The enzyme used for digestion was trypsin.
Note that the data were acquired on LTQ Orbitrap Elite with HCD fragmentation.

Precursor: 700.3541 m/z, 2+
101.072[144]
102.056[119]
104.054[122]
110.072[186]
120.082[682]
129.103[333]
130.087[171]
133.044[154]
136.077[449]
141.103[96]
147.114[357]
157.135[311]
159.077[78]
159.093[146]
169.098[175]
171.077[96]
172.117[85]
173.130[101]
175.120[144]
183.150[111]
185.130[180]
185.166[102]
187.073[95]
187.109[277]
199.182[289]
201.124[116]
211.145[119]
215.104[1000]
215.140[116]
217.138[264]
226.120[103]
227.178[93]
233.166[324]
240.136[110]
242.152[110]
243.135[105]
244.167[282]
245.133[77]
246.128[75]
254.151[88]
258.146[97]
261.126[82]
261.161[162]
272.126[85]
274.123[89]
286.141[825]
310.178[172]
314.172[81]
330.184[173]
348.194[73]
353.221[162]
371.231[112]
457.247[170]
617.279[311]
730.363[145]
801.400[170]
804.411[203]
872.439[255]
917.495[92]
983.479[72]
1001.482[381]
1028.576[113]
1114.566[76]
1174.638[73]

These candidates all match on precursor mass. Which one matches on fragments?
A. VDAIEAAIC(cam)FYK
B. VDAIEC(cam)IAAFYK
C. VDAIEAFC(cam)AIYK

Best fit: A
The b and y ion matches total 11 for A, 8 for B and 8 for C.

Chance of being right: 99%
Explained peaks: immonium E 102.06, immonium F 120.08, y1-18 129.10, y1-17 130.09, immonium C(cam) 133.04, immonium Y 136.08, y1 147.11, AI-28 internal 157.14, DA-28 internal 159.08, AI internal 185.13, DA internal 187.07, a2 187.11, b2 215.10, IE-28 internal 215.14, IE internal 243.14, IC(cam)-28 internal 246.13, a3 258.15, EAA internal 272.13, IC(cam) internal 274.12, b3 286.14, y2 310.18, AIE internal 314.17, y3 457.25, y4 617.28, y5 730.36, y6 801.40, y7 872.44, y8-18 983.48, y8 1001.48, y9 1114.57